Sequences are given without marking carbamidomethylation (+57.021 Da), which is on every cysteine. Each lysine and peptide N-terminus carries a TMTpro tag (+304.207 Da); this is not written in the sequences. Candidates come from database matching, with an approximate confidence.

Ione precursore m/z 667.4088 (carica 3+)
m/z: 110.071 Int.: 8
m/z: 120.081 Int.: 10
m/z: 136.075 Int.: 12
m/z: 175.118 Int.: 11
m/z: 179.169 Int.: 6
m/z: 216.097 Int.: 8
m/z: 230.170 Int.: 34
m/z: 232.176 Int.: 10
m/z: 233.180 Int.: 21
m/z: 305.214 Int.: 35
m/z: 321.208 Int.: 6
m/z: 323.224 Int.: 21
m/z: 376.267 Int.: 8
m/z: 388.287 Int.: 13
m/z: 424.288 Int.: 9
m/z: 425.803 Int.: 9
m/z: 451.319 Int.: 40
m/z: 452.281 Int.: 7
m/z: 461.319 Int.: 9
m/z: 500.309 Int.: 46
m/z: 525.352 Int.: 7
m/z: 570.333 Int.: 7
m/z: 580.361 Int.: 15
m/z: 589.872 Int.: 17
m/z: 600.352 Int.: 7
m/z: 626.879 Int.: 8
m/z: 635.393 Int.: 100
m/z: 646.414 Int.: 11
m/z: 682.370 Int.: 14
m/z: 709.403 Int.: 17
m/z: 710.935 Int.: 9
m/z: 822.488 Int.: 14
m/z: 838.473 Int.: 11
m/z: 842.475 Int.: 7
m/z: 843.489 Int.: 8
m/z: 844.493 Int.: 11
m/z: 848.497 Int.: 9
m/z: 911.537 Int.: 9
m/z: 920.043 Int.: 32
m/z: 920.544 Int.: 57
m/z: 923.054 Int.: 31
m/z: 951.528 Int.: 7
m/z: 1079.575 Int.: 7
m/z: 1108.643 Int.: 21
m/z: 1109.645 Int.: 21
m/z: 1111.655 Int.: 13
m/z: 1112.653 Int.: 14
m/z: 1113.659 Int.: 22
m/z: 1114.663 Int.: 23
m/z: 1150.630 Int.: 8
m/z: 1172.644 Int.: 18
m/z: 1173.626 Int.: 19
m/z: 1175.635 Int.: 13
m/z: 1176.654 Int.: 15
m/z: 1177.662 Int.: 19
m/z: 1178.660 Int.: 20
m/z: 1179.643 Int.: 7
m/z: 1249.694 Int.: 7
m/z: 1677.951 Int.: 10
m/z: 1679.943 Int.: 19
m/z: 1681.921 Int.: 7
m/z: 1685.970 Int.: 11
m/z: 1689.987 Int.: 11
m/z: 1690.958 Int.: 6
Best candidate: KALQEIEEK, probability 98%
Chemical formula: C71[13C]21H157N15[15N]6O26 | Theoretical neutral mass: 1999.2135 Da | Explained intensity: 19% | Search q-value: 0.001 | Protein: Ciliogenesis and planar polarity effector 1 (CPLANE1, Q9H799) | Position in protein: 852-860 | Residues whose order the peaks leave open: K1-L3
Labelled peaks:
m/z: 110.071 Int.: 8 <unassigned>
m/z: 120.081 Int.: 10 <unassigned>
m/z: 136.075 Int.: 12 <unassigned>
m/z: 175.118 Int.: 11 <unassigned>
m/z: 179.169 Int.: 6 <unassigned>
m/z: 216.097 Int.: 8 <unassigned>
m/z: 230.170 Int.: 34 <unassigned>
m/z: 232.176 Int.: 10 <unassigned>
m/z: 233.180 Int.: 21 <unassigned>
m/z: 305.214 Int.: 35 <intact tag>
m/z: 321.208 Int.: 6 <unassigned>
m/z: 323.224 Int.: 21 <unassigned>
m/z: 376.267 Int.: 8 <unassigned>
m/z: 388.287 Int.: 13 <unassigned>
m/z: 424.288 Int.: 9 <unassigned>
m/z: 425.803 Int.: 9 <unassigned>
m/z: 451.319 Int.: 40 <y1>
m/z: 452.281 Int.: 7 <unassigned>
m/z: 461.319 Int.: 9 <b3(2+)>
m/z: 500.309 Int.: 46 <unassigned>
m/z: 525.352 Int.: 7 <b4(2+)>
m/z: 570.333 Int.: 7 <unassigned>
m/z: 580.361 Int.: 15 <y2>
m/z: 589.872 Int.: 17 <b5(2+)>
m/z: 600.352 Int.: 7 <unassigned>
m/z: 626.879 Int.: 8 <unassigned>
m/z: 635.393 Int.: 100 <unassigned>
m/z: 646.414 Int.: 11 <b6(2+)>
m/z: 682.370 Int.: 14 <unassigned>
m/z: 709.403 Int.: 17 <y3>
m/z: 710.935 Int.: 9 <b7(2+)>
m/z: 822.488 Int.: 14 <y4>
m/z: 838.473 Int.: 11 <unassigned>
m/z: 842.475 Int.: 7 <unassigned>
m/z: 843.489 Int.: 8 <unassigned>
m/z: 844.493 Int.: 11 <unassigned>
m/z: 848.497 Int.: 9 <unassigned>
m/z: 911.537 Int.: 9 <unassigned>
m/z: 920.043 Int.: 32 <unassigned>
m/z: 920.544 Int.: 57 <unassigned>
m/z: 923.054 Int.: 31 <unassigned>
m/z: 951.528 Int.: 7 <y5>
m/z: 1079.575 Int.: 7 <unassigned>
m/z: 1108.643 Int.: 21 <unassigned>
m/z: 1109.645 Int.: 21 <unassigned>
m/z: 1111.655 Int.: 13 <unassigned>
m/z: 1112.653 Int.: 14 <unassigned>
m/z: 1113.659 Int.: 22 <unassigned>
m/z: 1114.663 Int.: 23 <unassigned>
m/z: 1150.630 Int.: 8 <unassigned>
m/z: 1172.644 Int.: 18 <unassigned>
m/z: 1173.626 Int.: 19 <unassigned>
m/z: 1175.635 Int.: 13 <y7-NH3>
m/z: 1176.654 Int.: 15 <unassigned>
m/z: 1177.662 Int.: 19 <unassigned>
m/z: 1178.660 Int.: 20 <unassigned>
m/z: 1179.643 Int.: 7 <unassigned>
m/z: 1249.694 Int.: 7 <unassigned>
m/z: 1677.951 Int.: 10 <unassigned>
m/z: 1679.943 Int.: 19 <unassigned>
m/z: 1681.921 Int.: 7 <unassigned>
m/z: 1685.970 Int.: 11 <unassigned>
m/z: 1689.987 Int.: 11 <unassigned>
m/z: 1690.958 Int.: 6 <unassigned>

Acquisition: The specimen is from Homo sapiens. The protease used was trypsin. Instrument: Orbitrap Exploris 480, HCD.